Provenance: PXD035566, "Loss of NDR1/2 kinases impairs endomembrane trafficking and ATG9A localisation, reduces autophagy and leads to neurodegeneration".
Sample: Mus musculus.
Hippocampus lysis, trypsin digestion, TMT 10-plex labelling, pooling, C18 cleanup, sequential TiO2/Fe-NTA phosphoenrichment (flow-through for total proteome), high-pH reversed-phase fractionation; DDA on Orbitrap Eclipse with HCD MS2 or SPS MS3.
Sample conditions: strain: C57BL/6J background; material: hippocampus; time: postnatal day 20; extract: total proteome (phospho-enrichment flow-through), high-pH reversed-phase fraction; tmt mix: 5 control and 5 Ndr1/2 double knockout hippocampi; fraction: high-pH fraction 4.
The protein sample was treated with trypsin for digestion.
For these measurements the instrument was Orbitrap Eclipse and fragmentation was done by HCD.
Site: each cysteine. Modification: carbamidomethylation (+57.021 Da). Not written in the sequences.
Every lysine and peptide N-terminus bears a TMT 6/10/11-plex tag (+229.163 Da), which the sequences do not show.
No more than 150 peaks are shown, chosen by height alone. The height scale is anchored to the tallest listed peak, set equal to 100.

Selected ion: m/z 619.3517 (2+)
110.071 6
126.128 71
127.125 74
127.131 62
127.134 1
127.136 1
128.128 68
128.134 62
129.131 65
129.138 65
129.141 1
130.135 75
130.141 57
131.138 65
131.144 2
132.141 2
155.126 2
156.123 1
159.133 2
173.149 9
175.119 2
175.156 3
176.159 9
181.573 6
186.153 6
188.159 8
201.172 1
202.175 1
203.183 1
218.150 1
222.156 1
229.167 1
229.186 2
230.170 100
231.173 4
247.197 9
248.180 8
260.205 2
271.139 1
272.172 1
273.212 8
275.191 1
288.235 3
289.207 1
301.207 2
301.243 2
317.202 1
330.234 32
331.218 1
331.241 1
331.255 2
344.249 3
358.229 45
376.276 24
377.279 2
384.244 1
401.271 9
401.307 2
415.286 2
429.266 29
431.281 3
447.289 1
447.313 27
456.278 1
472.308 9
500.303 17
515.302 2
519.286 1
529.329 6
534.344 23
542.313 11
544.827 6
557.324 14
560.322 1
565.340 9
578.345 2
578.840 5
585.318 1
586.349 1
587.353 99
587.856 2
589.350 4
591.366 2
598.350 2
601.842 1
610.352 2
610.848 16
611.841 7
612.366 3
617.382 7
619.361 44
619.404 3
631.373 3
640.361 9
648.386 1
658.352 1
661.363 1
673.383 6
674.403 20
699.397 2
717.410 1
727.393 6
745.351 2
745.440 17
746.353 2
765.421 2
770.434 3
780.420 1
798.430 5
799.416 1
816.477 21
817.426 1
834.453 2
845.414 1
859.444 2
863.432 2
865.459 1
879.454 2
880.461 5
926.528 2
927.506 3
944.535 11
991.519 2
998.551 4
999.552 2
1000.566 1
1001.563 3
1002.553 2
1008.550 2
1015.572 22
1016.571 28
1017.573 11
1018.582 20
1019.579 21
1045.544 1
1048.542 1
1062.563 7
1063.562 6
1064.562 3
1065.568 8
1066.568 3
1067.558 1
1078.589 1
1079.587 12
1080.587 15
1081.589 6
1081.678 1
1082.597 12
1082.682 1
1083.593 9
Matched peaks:
y1 +K	376.28
y2 +A	447.31
y3 +S	534.34
b1 +Q	358.23
b2 +A	429.27
b3 +A	500.30
b4 +G	557.32
y4-CH4SO	617.38
y5-CH4SO	674.40
y6-CH4SO	745.44
y7-CH4SO	816.48
b5-CH4SO	640.36
b6-CH4SO	727.39
b7-CH4SO	798.43
a1	330.23
a2	401.27
a3	472.31
a4	529.33
precursor-CH4SO^2	587.35
precursor-H2O^2	610.35
cleaved tag	230.17
reporter	126.13
reporter	127.13
reporter	127.13
reporter	127.13
reporter	127.14
reporter	128.13
reporter	128.13
reporter	129.13
reporter	129.14
reporter	129.14
reporter	130.14
reporter	130.14
reporter	131.14
reporter	131.14
reporter isotope	132.14
cleaved tag isotope	231.17
y1 isotope	377.28
precursor-CH4SO^2 isotope	587.86
Peptide: QAAGM[+15.9949]SAK (near certain)
Monoisotopic mass: 1236.6902 Da | Share of listed intensity explained: 70% | Bonds covered: 7 of 7 | Source protein: Phospholipid phosphatase-related protein type 4 (Plppr4, Q7TME0) | Residues whose order the peaks leave open: none